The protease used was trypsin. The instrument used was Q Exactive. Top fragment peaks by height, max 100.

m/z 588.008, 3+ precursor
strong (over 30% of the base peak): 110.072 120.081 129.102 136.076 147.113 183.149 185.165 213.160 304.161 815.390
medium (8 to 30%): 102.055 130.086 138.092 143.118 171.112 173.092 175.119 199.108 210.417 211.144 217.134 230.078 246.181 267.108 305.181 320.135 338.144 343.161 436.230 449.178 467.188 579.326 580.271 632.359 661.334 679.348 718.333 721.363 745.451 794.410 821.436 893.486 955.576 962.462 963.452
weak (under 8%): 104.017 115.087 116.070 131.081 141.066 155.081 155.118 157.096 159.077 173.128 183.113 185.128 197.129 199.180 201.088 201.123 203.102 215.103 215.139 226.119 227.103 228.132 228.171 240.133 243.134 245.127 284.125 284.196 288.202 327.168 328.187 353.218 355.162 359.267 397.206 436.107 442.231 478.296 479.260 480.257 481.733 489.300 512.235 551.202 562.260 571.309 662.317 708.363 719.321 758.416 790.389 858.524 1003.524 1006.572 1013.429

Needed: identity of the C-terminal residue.
K, lysine.

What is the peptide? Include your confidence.
EAHELVKPILE[Methyl]AISAK
Estimated confidence: 90%

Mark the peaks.
y(1)	147.113
y(3)	305.181
y(5)	489.300
y(6)	632.359
y(7)	745.451
y(8)	858.524
y(9)	955.576
y(9)++	478.296
b(2)	201.088
b(3)	338.144
b(4)	467.188
b(5)	580.271
b(6)	679.348
y(1)-H2O	129.102
y(1)-NH3	130.086
y(2)-NH3	201.123
b(3)-H2O	320.135
b(4)-H2O	449.178
b(5)-H2O	562.260
b(6)-H2O	661.334
a(1)	102.055
a(2)	173.092
int(LE[Methyl]A)	328.187
int(HELV)	479.260
immonium H	110.072